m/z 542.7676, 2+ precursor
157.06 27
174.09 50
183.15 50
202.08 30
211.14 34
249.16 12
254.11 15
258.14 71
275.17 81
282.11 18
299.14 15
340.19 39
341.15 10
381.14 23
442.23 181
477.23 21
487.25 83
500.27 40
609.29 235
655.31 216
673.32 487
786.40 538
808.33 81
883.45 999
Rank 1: NSPLEGPDQK, probability 0.99
Mass error: +0.9 ppm
Bonds covered: 5 of 9
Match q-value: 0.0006
Neutral mass: 1083.521 Da
Fragment annotation: y8 at 883.45, y7 at 786.40, y6 at 673.32, int PLEGPD at 609.29, y6-H2O at 655.31, y8++ at 442.23, y4 at 487.25, y2 at 275.17, y2-NH3 at 258.14, int PL-CO at 183.15, a2 at 174.09, int PLE at 340.19, int PL at 211.14, b2 at 202.08, y9-NH3++ at 477.23, b3-NH3 at 282.11, b3 at 299.14, int PDQ at 341.15

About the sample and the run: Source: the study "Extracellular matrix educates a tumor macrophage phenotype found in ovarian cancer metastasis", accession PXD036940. The material is from Homo sapiens. Recorded for this sample: clinical group: ovarian cancer metastasis; extract: ECM enrichment, urea solubilization, trypsin digest. The digesting enzyme was trypsin. Recorded on Q Exactive.